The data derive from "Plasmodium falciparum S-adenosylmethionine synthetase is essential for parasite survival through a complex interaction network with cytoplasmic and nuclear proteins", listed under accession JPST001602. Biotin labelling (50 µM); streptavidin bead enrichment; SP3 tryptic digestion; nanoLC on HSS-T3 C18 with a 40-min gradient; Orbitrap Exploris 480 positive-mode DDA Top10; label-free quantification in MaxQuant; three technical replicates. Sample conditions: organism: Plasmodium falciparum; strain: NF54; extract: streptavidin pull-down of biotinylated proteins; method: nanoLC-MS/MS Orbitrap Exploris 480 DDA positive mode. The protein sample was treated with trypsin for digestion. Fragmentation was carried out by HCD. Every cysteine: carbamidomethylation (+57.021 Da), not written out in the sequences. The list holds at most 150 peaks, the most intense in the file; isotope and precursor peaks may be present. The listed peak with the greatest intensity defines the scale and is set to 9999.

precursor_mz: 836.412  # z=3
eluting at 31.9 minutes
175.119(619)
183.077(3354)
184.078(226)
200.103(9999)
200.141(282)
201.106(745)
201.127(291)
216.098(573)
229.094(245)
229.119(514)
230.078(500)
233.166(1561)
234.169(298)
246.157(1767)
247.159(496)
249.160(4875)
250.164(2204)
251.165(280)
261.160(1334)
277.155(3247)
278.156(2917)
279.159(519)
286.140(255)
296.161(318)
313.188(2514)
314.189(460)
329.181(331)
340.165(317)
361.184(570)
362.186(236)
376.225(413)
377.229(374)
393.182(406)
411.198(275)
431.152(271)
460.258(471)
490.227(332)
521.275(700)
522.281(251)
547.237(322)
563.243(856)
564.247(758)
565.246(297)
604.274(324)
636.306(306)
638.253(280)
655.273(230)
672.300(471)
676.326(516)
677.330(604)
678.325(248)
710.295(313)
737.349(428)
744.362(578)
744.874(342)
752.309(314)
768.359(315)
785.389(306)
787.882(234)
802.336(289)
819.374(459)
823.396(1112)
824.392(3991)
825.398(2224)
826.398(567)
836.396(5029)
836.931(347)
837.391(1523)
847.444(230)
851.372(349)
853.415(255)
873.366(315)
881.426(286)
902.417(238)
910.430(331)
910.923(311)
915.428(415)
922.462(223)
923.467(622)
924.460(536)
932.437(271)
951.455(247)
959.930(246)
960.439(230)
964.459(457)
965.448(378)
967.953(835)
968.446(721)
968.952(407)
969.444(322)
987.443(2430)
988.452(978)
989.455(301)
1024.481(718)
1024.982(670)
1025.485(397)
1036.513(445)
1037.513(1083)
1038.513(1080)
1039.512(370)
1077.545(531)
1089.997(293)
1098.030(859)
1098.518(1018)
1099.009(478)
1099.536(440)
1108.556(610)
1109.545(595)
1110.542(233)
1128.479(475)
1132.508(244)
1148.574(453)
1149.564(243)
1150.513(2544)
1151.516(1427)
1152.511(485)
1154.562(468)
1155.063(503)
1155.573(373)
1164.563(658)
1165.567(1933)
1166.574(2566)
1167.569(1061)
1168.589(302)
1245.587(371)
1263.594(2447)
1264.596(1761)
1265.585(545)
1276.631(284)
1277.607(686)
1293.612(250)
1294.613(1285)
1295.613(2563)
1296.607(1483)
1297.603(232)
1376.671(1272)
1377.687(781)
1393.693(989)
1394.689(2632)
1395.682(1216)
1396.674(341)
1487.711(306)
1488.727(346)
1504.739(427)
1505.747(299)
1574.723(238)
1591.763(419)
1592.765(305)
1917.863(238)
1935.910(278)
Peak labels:
393.182  y3+ +DMK
521.275  y4+ +K
636.306  y5+ +D
737.349  y6+ +T
824.392  y7+ +S
987.443  y8+ +Y
1150.513  y9+ +Y
1263.594  y10+ +L
1376.671  y11+ +I
1504.739  y12+ +Q
1591.763  y13+ +S
853.415  y14++ +N
910.430  y15++ +N
967.953  y16++ +D
1024.481  y17++ +I
1098.030  y18++ +F
1154.562  y19++ +I
200.103  b2+ +AQ
313.188  b3+ +I
460.258  b4+ +F
1132.508  y9-H2O+
1245.587  y10-H2O+
1487.711  y12-NH3+
744.362  y12-NH3++
1574.723  y13-NH3+
787.882  y13-NH3++
1917.863  y16-NH3+
183.077  b2-NH3+
296.161  b3-NH3+
785.389  b7-NH3+
216.098  internal SQ
229.094  internal NN
229.119  internal ID
230.078  internal DN
233.166  internal IF-CO
261.160  internal IF
329.181  internal SQI
431.152  internal DNNS
490.227  internal FIDN
184.078  b2-NH3+ isotope
201.106  b2+ isotope
234.169  internal IF-CO isotope
314.189  b3+ isotope
522.281  y4+ isotope
825.398  y7+ isotope
826.398  y7+ 2nd isotope
988.452  y8+ isotope
989.455  y8+ 2nd isotope
1024.982  y17++ isotope
1025.485  y17++ 2nd isotope
1151.516  y9+ isotope
1152.511  y9+ 2nd isotope
1155.063  y19++ isotope
1155.573  y19++ 2nd isotope
1264.596  y10+ isotope
1488.727  y12-NH3+ isotope
1505.747  y12+ isotope
1592.765  y13+ isotope
Top candidate: AQIFIDNNSQILYYSTDKDMK, 99%
Modifications: none
Intensity explained: 45%
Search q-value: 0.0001
Looks chimeric with: YIVEGANVFISDDAR, charge 2, m/z 834.92; its peaks: y1+ 175.119, y2+ 246.157, b2+ 277.155, y3+ 361.184, b3+ 376.225, y5+ 563.243, y6+ 676.326, y7+ 823.396, y8+ 922.462, y9+ 1036.513, y11+ 1164.563, y12+ 1293.612